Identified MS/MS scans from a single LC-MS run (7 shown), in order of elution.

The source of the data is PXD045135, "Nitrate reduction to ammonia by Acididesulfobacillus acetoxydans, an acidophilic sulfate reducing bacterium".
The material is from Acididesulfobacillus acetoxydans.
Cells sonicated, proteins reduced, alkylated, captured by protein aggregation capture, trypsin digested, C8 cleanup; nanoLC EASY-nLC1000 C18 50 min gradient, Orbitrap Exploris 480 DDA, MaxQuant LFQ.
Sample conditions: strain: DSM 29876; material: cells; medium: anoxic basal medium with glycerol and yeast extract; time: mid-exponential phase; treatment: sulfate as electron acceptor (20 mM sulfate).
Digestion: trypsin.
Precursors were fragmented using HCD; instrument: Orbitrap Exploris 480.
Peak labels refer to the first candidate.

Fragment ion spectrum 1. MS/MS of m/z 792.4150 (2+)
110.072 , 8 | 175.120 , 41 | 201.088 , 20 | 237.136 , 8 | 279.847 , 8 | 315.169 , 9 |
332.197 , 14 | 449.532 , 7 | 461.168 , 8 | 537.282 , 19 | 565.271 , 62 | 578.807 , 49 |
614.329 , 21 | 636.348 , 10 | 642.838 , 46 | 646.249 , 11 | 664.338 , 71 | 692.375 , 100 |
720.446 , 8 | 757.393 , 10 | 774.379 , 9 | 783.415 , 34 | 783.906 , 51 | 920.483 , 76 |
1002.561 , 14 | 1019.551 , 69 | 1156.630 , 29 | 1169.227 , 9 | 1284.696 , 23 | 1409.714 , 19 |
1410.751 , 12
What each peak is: 175.120 is y1+ +R; 1156.630 is y10+; 578.807 is y10++; 614.329 is y11++ +A; 642.838 is y12++ +G; 692.375 is y13++ +V; 201.088 is b2+ +AE; 565.271 is b6+; 664.338 is b7+ +V; 920.483 is b9+ +QK; 1019.551 is b10+ +V; 1409.714 is b14+; 774.379 is b8-H2O+; 537.282 is a6+; 636.348 is a7+; 783.415 is precursor-H2O++; 783.906 is precursor-NH3++; 237.136 is internal HV; 110.072 is imm. H
Possible sequences:
  AEVGAHVQKVSSTDR	secure
Error: +5.8 ppm
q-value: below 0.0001

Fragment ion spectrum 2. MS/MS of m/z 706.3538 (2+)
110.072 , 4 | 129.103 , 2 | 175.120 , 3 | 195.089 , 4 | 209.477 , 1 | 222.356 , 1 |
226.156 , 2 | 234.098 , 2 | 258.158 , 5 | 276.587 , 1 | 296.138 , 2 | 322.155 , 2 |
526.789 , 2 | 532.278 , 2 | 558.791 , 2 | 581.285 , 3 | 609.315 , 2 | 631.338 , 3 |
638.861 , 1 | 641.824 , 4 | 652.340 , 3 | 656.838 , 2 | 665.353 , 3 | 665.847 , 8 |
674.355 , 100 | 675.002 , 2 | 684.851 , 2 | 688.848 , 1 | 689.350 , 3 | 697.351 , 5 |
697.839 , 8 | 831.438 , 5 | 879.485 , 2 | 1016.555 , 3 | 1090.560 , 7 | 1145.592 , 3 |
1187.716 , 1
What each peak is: 175.120 is y1+ +R; 322.155 is y2+ +M(ox); 558.791 is y9++; 609.315 is y10++ +T; 195.089 is b2+ +HG; 296.138 is b3+ +T; 1090.560 is b10+; 258.158 is y2-CH4SO+; 526.789 is y9-CH4SO++; 674.355 is precursor-CH4SO++; 697.351 is precursor-H2O++; 697.839 is precursor-NH3++; 110.072 is imm. H
Possible sequences:
  HGTPMPIRAEM(ox)R	probable
Error: +5.0 ppm
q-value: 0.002

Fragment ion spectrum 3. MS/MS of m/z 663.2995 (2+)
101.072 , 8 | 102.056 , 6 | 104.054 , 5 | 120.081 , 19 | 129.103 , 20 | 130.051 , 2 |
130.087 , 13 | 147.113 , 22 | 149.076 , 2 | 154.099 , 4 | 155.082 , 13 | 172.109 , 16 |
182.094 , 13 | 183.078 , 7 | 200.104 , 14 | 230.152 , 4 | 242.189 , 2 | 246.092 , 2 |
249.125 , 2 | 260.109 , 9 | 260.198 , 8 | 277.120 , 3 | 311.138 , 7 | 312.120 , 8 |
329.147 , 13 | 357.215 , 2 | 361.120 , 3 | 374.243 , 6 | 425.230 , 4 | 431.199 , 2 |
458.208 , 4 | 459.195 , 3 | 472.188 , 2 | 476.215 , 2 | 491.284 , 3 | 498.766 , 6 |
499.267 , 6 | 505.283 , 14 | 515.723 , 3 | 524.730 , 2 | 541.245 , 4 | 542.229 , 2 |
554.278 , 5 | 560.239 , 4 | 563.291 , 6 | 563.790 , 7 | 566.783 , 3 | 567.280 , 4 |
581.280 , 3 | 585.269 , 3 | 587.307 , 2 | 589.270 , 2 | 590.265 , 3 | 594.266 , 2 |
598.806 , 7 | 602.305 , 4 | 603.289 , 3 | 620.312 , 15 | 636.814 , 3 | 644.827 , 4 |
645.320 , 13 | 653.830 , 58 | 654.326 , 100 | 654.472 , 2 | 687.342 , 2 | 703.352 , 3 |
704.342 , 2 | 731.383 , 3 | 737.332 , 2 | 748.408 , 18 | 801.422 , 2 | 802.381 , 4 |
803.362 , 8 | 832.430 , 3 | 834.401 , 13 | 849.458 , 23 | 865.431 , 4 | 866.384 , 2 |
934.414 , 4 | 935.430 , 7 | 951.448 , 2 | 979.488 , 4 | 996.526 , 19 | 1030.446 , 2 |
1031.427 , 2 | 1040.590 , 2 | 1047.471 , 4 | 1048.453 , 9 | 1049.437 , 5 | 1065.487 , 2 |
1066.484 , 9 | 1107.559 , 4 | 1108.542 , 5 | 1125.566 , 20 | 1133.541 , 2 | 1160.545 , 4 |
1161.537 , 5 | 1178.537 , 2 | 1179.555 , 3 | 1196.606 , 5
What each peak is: 147.113 is y1+ +K; 491.284 is y4+ +MRG; 737.332 is y6+ +MD; 834.401 is y7+ +P; 935.430 is y8+ +T; 1066.484 is y9+ +M; 260.109 is b2+ +MQ; 129.103 is y1-H2O+; 130.087 is y1-NH3+; 589.270 is y5-NH3+; 1048.453 is y9-H2O+; 1049.437 is y9-NH3+; 524.730 is y9-H2O++; 101.072 is imm. Q; 104.054 is imm. M
Possible sequences:
  MQMTPMDMRGK	probable
Error: +6.4 ppm
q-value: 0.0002
Looks chimeric with: QAEFTKDMNLK, charge 2, m/z 662.84; its peaks: 200.104 is b2+; 260.198 is y2+; 329.147 is b3+; 374.243 is y3+; 476.215 is b4+; 505.283 is y4+; 620.312 is y5+; 748.408 is y6+; 849.458 is y7+; 996.526 is y8+; 1125.566 is y9+; 1196.606 is y10+

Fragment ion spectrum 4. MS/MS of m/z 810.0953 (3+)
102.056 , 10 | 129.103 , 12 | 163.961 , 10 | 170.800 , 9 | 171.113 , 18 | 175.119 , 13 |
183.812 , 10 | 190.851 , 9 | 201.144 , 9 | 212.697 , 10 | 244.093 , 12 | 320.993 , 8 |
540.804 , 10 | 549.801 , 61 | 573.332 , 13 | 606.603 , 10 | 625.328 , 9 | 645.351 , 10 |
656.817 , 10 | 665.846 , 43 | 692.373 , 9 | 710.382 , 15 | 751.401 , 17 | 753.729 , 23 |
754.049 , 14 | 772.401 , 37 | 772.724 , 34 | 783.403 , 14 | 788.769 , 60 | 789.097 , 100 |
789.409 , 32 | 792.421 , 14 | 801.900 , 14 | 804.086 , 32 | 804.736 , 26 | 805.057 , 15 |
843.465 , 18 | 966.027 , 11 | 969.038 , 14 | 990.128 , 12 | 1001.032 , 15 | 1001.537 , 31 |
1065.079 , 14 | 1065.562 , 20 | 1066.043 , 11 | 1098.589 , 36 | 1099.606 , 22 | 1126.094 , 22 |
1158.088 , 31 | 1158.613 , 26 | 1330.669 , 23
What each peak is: 175.119 is y1+ +R; 573.332 is y5+; 843.465 is y8+ +GNV; 1001.537 is y10+ +GT; 1098.589 is y11+ +P; 549.801 is y11++; 1001.032 is y19++; 1065.079 is y21++ +GA; 1158.088 is y23++ +GE; 772.401 is y23+++; 171.113 is b2+ +IG; 1330.669 is b13+; 665.846 is b13++; 969.038 is y19-CH4SO++; 1126.094 is y23-CH4SO++; 804.086 is precursor-H2O+++; 244.093 is internal GEG; 102.056 is imm. E
Possible sequences:
  IGEGAAM(ox)IRTKGEPGTGNVVEAVR	probable
Error: +4.1 ppm
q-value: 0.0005

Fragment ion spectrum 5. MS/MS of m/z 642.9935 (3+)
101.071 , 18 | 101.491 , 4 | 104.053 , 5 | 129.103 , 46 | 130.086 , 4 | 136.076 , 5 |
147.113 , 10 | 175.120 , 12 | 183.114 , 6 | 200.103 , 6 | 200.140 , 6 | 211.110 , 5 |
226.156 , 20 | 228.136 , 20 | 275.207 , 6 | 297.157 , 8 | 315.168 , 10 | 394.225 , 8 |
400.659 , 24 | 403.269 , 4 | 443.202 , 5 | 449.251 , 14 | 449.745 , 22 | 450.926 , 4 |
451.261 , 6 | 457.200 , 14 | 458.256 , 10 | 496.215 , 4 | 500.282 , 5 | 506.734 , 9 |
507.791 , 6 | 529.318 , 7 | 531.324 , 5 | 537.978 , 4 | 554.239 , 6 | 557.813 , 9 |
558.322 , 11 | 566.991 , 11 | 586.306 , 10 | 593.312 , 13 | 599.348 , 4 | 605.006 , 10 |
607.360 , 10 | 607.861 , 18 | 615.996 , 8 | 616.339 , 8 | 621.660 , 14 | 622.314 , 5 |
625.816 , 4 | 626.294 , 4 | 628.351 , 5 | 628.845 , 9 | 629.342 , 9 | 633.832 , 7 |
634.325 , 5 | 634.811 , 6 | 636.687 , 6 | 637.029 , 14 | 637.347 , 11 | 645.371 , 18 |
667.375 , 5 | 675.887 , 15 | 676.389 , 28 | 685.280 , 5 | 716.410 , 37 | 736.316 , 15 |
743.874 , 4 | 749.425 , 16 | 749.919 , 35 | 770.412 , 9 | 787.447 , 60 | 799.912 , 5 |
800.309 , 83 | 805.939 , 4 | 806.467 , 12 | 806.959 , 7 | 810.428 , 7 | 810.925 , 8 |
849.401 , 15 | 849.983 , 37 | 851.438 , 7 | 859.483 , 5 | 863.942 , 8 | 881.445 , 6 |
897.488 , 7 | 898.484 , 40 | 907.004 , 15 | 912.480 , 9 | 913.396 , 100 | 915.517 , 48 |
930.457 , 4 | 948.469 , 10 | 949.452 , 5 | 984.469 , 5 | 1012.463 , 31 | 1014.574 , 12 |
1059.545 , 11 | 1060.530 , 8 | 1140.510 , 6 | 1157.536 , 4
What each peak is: 147.113 is y1+ +K; 275.207 is y2+ +K; 403.269 is y3+ +Q; 531.324 is y4+ +Q; 645.371 is y5+ +N; 716.410 is y6+ +A; 787.447 is y7+ +A; 394.225 is y7++; 458.256 is y8++ +Q; 1014.574 is y9+ +V; 507.791 is y9++; 554.239 is b4+; 685.280 is b5+ +M; 800.309 is b6+ +D; 400.659 is b6++; 913.396 is b7+ +L; 457.200 is b7++; 1012.463 is b8+ +V; 506.734 is b8++; 1140.510 is b9+ +Q; 129.103 is y1-H2O+; 130.086 is y1-NH3+; 628.351 is y5-NH3+; 770.412 is y7-NH3+; 898.484 is y8-NH3+; 449.745 is y8-NH3++; 736.316 is b6-CH4SO+; 849.401 is b7-CH4SO+; 948.469 is b8-CH4SO+; 984.469 is a8+; 621.660 is precursor-CH4SO+++; 200.103 is internal QA; 200.140 is internal VQ-CO; 228.136 is internal VQ; 101.071 is imm. Q; 104.053 is imm. M; 136.076 is imm. Y
Possible sequences:
  M(ox)RSYMDLVQAANQQKK	probable
  MRSYM(ox)DLVQAANQQKK	outside chance
Error: +7.0 ppm
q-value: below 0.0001

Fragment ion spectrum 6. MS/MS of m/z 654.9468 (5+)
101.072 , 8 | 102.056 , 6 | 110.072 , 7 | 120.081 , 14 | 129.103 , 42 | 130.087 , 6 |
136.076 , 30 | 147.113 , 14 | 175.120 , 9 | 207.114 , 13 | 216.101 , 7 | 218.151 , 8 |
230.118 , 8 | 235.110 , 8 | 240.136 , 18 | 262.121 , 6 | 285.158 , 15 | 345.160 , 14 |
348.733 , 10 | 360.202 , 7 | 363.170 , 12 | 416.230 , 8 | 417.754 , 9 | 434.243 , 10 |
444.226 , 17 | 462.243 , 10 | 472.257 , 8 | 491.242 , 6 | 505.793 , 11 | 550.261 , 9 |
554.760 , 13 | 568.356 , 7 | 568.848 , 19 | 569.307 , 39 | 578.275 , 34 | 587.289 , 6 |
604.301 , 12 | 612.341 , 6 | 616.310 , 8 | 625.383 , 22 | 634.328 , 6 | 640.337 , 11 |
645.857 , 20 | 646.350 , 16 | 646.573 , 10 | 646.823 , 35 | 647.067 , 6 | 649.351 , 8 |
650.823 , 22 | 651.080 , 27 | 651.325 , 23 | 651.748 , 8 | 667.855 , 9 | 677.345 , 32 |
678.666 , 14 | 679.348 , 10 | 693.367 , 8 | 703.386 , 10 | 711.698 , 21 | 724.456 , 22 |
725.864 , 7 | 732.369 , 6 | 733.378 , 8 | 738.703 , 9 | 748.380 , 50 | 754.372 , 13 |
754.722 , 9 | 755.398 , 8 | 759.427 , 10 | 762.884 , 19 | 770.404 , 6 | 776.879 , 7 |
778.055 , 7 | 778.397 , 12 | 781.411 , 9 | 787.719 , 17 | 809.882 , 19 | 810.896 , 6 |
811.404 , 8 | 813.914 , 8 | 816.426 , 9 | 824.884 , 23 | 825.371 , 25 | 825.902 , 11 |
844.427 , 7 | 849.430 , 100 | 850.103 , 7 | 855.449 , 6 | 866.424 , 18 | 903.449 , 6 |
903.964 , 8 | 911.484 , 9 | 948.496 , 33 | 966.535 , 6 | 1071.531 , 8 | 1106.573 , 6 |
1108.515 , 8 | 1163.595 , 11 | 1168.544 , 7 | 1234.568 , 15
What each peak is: 147.113 is y1+ +K; 218.151 is y2+ +A; 1108.515 is y11+; 554.760 is y11++; 604.301 is y12++ +V; 810.896 is y16++; 903.449 is y18++ +GK; 640.337 is y19+++ +L; 678.666 is y20+++ +D; 711.698 is y21+++ +V; 754.372 is y22+++ +Q; 778.055 is y23+++ +A; 568.356 is b6+; 625.383 is b7+ +G; 724.456 is b8+ +V; 505.793 is b11++ +TNA; 129.103 is y1-H2O+; 130.087 is y1-NH3+; 866.424 is y17-NH3++; 667.855 is b14-H2O++; 101.072 is imm. Q; 102.056 is imm. E; 811.404 is y16++ isotope
Possible sequences:
  ALRGVAGVTNAQVDLGKNEAVVSGSAGRDEMAK	probable
Error: +5.8 ppm
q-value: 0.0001
Looks chimeric with: FGGTVTAVSMGGAR, charge 2, m/z 655.83; its peaks: 175.120 is y1+; 262.121 is b3+; 360.202 is y4+; 363.170 is b4+; 491.242 is y5+; 578.275 is y6+; 634.328 is b7+; 677.345 is y7+; 748.380 is y8+; 849.430 is y9+; 948.496 is y10+; 1106.573 is y12+; 1163.595 is y13+

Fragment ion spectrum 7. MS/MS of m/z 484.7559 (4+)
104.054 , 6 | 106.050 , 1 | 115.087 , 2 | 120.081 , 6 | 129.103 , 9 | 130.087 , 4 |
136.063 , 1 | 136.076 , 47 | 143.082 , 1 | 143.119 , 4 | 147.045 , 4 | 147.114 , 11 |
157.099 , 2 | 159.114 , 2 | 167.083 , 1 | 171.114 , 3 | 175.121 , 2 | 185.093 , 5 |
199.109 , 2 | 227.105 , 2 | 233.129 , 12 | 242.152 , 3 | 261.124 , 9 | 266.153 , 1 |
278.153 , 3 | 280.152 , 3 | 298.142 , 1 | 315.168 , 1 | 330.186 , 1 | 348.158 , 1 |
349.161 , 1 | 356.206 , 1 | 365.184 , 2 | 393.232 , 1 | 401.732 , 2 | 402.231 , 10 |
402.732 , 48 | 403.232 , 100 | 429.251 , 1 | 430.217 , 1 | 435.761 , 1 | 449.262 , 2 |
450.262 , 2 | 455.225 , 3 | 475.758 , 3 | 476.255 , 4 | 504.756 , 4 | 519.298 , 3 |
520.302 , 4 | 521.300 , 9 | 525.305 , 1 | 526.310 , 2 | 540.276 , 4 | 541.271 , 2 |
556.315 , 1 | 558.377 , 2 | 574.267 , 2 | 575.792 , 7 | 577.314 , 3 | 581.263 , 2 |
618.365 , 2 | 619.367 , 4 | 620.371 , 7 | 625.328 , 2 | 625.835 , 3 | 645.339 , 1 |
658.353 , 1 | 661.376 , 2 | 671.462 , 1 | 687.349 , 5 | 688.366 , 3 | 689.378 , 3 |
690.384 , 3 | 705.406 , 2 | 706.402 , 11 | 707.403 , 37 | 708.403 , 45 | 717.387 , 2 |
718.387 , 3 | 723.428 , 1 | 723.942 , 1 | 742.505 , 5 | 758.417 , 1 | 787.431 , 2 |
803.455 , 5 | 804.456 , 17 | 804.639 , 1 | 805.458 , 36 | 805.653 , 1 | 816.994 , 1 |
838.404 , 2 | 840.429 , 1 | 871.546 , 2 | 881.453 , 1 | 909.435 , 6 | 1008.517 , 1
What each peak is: 147.114 is y1+ +K; 365.184 is y3+ +MS; 581.263 is y5+ +TD; 838.404 is y7+ +EK; 909.435 is y8+ +A; 455.225 is y8++; 1008.517 is y9+ +V; 504.756 is y9++; 540.276 is y10++ +A; 575.792 is y11++ +A; 625.328 is y12++ +V; 574.267 is b5+; 687.349 is b6+ +L; 129.103 is y1-H2O+; 130.087 is y1-NH3+; 348.158 is y3-NH3+; 840.429 is b8-NH3+; 104.054 is imm. M; 625.835 is y12++ isotope
Possible sequences:
  MNKAELVAAVAEKTDMSK	probable
Error: +7.2 ppm
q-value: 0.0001